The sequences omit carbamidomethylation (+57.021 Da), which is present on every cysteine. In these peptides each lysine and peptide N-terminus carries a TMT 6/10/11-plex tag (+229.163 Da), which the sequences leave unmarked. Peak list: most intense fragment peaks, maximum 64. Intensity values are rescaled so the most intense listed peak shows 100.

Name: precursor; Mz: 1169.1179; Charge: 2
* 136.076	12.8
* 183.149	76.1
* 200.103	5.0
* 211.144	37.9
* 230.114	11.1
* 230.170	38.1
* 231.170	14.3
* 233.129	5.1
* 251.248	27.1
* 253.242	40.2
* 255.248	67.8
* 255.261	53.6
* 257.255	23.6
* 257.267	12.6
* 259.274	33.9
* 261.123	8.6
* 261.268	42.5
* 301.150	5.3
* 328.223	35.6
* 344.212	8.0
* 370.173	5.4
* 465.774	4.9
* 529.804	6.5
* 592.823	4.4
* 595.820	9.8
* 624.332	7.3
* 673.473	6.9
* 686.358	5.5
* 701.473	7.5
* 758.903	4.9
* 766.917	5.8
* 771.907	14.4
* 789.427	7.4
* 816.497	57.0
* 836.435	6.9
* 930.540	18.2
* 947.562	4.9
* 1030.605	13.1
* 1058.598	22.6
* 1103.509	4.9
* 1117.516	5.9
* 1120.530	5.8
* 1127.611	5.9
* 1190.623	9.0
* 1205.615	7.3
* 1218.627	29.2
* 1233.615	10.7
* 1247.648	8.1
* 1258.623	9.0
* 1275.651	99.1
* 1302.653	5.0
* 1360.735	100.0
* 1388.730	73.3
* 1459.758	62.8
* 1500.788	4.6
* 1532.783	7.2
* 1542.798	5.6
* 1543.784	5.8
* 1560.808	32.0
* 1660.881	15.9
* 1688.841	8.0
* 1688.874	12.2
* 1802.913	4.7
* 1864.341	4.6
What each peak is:
- 1360.735: a8
- 1275.651: b7
- 183.149: internal PL-CO
- 1388.730: b8
- 1459.758: b9
- 816.497: b3
- 230.170: tag ion
- 211.144: internal PL
- 328.223: y3
- 1560.808: b10
- 1218.627: b6
- 1058.598: b5
- 930.540: b4
- 1660.881: a11
- 771.907: b10-H2O++
- 231.170: y2
- 1030.605: a5
- 136.076: imm Y
- 1688.874: b11
- 230.114: internal TQ
- 1258.623: b7-NH3
- 261.123: internal YP
- 1247.648: a7
- 344.212: b1
- 701.473: b2
- 836.435: b11-NH3++
- 673.473: a2
- 1543.784: b10-NH3
- 1542.798: b10-H2O
- 686.358: b8-NH3++
- 301.150: internal ATQ
- 233.129: internal YP-CO
- 200.103: internal QA
Sequence: NKDNQCGIATQASYPLV, 0.99
Formula: C95[13C]8H167N25[15N]2O32S; Theoretical neutral mass: 2336.2200 Da; Error: +0.5 ppm; Matched intensity: 66%; Backbone bonds with an ion: 13 of 16; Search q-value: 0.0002; Protein's organism: Mytilus galloprovincialis; Neutral mass: 2336.221 Da

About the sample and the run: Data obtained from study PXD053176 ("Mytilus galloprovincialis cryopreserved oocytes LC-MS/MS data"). The origin of the sample is Mytilus galloprovincialis. Conditions of this sample: material: oocytes; multiplexed conditions: seawater control, DMSO 1.5 M, ethylene glycol 1.5 M, each cryoprotectant with flash freezing or monitored slow freezing; fraction: 5. Proteins were cut into peptides with trypsin. Spectra were acquired on LTQ Orbitrap Elite.